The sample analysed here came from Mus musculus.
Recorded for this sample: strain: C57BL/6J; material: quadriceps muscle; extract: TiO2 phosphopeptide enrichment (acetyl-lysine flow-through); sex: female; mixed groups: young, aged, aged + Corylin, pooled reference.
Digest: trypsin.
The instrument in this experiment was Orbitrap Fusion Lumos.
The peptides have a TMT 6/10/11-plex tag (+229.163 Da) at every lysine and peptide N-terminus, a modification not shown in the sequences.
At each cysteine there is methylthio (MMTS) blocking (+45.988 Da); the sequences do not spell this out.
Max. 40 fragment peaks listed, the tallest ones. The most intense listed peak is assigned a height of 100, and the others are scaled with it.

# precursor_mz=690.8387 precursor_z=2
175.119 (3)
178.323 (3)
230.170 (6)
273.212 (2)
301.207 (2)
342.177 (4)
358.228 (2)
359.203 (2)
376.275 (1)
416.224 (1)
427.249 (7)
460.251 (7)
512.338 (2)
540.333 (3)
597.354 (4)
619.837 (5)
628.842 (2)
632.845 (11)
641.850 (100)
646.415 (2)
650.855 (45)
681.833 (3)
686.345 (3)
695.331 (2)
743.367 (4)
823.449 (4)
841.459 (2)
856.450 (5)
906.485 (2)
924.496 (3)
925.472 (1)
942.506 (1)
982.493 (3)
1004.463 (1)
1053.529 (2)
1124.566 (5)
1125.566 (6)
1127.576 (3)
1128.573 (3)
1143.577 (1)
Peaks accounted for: y1 at 175.119, intact tag at 230.170, a1 at 273.212, b1 at 301.207, y3-NH3 at 342.177, b2 at 358.228, y3 at 359.203, b3-H3PO4 at 427.249, y4 at 460.251, b4-H3PO4 at 540.333, b5-H3PO4 at 597.354, precursor-H3PO4(2+) at 641.850, precursor-H2O(2+) at 681.833, y6 at 686.345, b5 at 695.331, y7 at 743.367, b7-H3PO4 at 823.449, y8 at 856.450, b8-H3PO4 at 924.496, y9-H3PO4 at 925.472, y10-H3PO4 at 982.493, b8-H2O at 1004.463
Candidate sequences:
1. AGS[Phospho]LGPETPSR | 99%
Modifications: phosphorylation on S3 | Formula: C52[13C]4H95N15[15N]O22P | Precursor mass error: -1.5 ppm